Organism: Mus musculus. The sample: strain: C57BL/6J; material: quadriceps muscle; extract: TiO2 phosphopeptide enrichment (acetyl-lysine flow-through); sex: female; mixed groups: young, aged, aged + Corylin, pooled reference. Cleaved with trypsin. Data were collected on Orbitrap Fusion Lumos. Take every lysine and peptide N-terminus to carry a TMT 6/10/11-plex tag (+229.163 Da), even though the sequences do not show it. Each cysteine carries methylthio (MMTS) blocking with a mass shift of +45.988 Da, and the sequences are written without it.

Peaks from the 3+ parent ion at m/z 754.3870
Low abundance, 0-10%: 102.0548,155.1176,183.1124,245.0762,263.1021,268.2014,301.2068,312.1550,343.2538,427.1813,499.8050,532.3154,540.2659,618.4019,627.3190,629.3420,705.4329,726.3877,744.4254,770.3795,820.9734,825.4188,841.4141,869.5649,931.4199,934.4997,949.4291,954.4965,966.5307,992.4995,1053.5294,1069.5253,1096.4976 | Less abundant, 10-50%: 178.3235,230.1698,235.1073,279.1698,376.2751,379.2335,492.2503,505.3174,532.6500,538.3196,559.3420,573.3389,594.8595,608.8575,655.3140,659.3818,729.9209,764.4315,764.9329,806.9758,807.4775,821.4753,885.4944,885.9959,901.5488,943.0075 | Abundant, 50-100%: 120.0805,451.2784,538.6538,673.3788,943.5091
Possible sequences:
- AAGKDPFAELS(ph)LEDFL [0.99]
Modifications: phosphorylation on S11 | Elemental formula: C95[13C]8H160N19[15N]2O33P | Calculated mass: 2260.1434 Da | Mass error: -1.9 ppm | Explained intensity: 60% | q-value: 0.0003 | Organism: Mus musculus | Neutral mass: 2260.139 Da
Annotated peaks: y(2) at 279.1698 | b(1) at 301.2068 | b(5) at 901.5488 | b(5)(2+) at 451.2784 | b(6)(2+) at 499.8050 | b(7)(2+) at 573.3389 | b(8)(2+) at 608.8575 | b(9)(2+) at 673.3788 | b(10)(2+) at 729.9209 | b(11)-H3PO4(2+) at 764.4315 | b(12)-H3PO4(2+) at 820.9734 | b(13)-H3PO4(2+) at 885.4944 | b(14)-H3PO4(2+) at 943.0075 | int DF-CO at 235.1073 | int ED at 245.0762 | int DF at 263.1021 | E immonium at 102.0548 | F immonium at 120.0805 | cleaved tag at 230.1698 | b(11)-H3PO4(2+) M+1 at 764.9329 | b(13)-H3PO4(2+) M+1 at 885.9959 | b(14)-H3PO4(2+) M+1 at 943.5091